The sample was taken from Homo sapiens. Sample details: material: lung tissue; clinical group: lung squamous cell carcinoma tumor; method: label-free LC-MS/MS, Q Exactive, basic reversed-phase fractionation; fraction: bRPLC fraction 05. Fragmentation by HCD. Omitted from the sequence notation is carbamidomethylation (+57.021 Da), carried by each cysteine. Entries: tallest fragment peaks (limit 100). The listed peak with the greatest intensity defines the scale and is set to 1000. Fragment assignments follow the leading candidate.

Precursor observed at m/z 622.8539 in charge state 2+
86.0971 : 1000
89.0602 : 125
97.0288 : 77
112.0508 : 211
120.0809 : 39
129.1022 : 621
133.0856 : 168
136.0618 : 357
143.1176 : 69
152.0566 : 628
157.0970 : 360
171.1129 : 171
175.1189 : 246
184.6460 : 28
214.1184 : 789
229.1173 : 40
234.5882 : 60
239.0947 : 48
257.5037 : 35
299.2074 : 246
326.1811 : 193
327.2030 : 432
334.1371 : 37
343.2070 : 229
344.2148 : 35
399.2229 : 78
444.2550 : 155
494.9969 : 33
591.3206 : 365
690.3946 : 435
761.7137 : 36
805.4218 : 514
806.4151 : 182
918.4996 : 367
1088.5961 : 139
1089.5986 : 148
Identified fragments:
| m/z | ion |
|---|---|
| 86.0971 | Imm-L/I |
| 214.1184 | b2 |
| 129.1022 | a1 |
| 805.4218 | y7 |
| 690.3946 | y6 |
| 327.2030 | b3 |
| 918.4996 | y8 |
| 591.3206 | y5 |
| 157.0970 | b1 |
| 175.1189 | y1 |
| 299.2074 | a3 |
| 343.2070 | y3 |
| 326.1811 | y3-NH3 |
| 171.1129 | int GL |
| 444.2550 | y4 |
| 1089.5986 | y10 isotope |
| 1088.5961 | y10 |
| 399.2229 | int GLLD |
| 143.1176 | int GL-CO |
| 229.1173 | int LD |
| 120.0809 | Imm-F |
Call: [Carbamyl]-IGLLDVFTPAR (99%)
Modifications: carbamylation on the N-terminus; Elemental formula: C57H93N15O16; Error: +0.6 ppm; Backbone bonds with an ion: 9 of 10; Precursor neutral mass: 1243.693 Da; Order taken from the database: P9-A10